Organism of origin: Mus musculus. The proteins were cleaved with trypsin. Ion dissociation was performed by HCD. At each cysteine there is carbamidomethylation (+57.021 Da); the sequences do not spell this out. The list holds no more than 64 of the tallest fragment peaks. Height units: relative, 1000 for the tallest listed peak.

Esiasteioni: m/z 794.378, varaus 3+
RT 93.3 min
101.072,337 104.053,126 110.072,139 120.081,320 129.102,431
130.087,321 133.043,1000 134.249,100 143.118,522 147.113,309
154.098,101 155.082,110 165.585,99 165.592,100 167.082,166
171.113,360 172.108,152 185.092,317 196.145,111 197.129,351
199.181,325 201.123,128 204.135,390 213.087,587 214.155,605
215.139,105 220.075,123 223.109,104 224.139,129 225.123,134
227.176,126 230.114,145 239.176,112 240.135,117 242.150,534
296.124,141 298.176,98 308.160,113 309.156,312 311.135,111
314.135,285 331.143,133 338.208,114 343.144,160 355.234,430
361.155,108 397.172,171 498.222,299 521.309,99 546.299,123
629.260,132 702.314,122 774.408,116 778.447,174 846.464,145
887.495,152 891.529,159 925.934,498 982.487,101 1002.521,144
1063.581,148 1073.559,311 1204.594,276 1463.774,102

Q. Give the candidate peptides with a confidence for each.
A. GLCSLPSETTMMADIVERNEK - very strong

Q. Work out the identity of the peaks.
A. y1 at 147.113, y4 at 546.299, y6 at 774.408, y7 at 887.495, y8 at 1002.521, y9 at 1073.559, y10 at 1204.594, y16++ at 925.934, b2 at 171.113, b3 at 331.143, y1-H2O at 129.102, y1-NH3 at 130.087, a2 at 143.118, int. PSE-H2O at 296.124, int. SLP at 298.176, int. PSE at 314.135, int. LCS-H2O at 343.144, int. LCS at 361.155, immonium M at 104.053, immonium C(cam) at 133.043

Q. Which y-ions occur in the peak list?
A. y1, y4, y6, y7, y8, y9, y10 and y16.

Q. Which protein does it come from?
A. Dimethylaniline monooxygenase [N-oxide-forming] 2 (Fmo2, Q8K2I3), residues 395 to 415.